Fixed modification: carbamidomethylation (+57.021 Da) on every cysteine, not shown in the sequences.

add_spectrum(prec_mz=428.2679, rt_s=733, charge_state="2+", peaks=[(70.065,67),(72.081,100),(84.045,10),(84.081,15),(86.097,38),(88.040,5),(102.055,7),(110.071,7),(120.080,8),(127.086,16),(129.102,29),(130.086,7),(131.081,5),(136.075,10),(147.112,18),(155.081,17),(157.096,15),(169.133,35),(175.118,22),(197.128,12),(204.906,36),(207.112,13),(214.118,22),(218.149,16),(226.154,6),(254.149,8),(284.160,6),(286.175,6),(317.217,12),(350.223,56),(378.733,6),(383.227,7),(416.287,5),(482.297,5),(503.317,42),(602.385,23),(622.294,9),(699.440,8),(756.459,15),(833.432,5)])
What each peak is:
- 147.11: y1
- 218.15: y2
- 317.22: y3
- 416.29: y4
- 503.32: y5
- 602.39: y6
- 699.44: y7
- 350.22: y7 2+
- 756.46: y8
- 378.73: y8 2+
- 157.10: b2
- 254.15: b3
- 130.09: y1-NH3
- 129.10: a2
- 226.15: a3
- 127.09: internal-GP-CO
- 155.08: internal-GP
- 169.13: internal-PV-CO
- 197.13: internal-PV
- 284.16: internal-PVS
- 286.18: internal-VSV
- 383.23: internal-PVSV
- 482.30: internal-PVSVV
- 70.07: imm P
- 72.08: imm V
- 84.08: imm K-NH3
Best hit: VGPVSVVAK (confidence 99%)
PTMs: none
Molecular formula: C39H70N10O11
Theoretical neutral mass: 854.5226 Da
Mass error: -1.5 ppm
Measured neutral mass: 854.521 Da
Order taken from the database: none

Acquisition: Organism of origin: Mus musculus. Digestion of the proteins employed trypsin. Instrument = Q Exactive; fragmentation = HCD.